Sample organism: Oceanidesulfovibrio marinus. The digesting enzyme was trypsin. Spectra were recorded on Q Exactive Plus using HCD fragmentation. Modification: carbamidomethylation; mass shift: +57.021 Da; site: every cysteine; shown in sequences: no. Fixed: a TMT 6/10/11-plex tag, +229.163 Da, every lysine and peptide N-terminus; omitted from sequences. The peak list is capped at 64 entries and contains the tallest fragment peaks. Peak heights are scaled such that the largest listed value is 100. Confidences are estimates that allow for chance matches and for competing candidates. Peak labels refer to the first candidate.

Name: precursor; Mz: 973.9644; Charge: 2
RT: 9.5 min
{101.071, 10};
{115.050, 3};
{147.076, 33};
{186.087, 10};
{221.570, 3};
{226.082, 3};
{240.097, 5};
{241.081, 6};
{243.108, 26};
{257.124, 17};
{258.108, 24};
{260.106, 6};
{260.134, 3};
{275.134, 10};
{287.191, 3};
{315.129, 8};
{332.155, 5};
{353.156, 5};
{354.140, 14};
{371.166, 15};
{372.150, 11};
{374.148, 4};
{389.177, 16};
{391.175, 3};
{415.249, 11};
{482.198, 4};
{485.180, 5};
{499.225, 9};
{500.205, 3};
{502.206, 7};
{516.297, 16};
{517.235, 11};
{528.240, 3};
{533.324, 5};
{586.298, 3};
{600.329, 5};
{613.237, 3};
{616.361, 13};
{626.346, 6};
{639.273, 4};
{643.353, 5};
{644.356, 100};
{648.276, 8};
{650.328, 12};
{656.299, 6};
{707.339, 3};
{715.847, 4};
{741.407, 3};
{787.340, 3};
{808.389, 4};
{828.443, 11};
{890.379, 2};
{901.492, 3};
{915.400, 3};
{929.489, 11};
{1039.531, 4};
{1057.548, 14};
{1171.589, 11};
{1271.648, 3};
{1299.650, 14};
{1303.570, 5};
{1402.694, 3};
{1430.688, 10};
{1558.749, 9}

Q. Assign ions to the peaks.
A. [(644.356, "b4"), (147.076, "y1"), (243.108, "internal QN"), (258.108, "y2-NH3"), (257.124, "y2-H2O"), (389.177, "y4"), (516.297, "b3"), (371.166, "y4-H2O"), (1299.650, "b10"), (1057.548, "b8"), (616.361, "a4"), (517.235, "y5"), (372.150, "y4-NH3"), (929.489, "b7"), (415.249, "b2"), (1171.589, "b9"), (828.443, "b6"), (275.134, "y2"), (1430.688, "b11"), (186.087, "internal QG"), (101.071, "imm(Q)"), (1558.749, "b12"), (315.129, "y3-NH3"), (648.276, "y6"), (502.206, "internal QNQM"), (626.346, "b4-H2O"), (260.106, "internal QM"), (656.299, "internal PSTQNQ"), (1303.570, "y12"), (332.155, "y3"), (1039.531, "b8-H2O"), (374.148, "internal NQM"), (528.240, "internal PSTQN"), (287.191, "b1"), (115.050, "internal GG"), (500.205, "y5-NH3"), (1402.694, "a11"), (1271.648, "a10"), (901.492, "a7"), (741.407, "b5"), (890.379, "y8")]

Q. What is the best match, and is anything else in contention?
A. GQTQPSTQNQMQGGQQ
Confidence: secure, 99%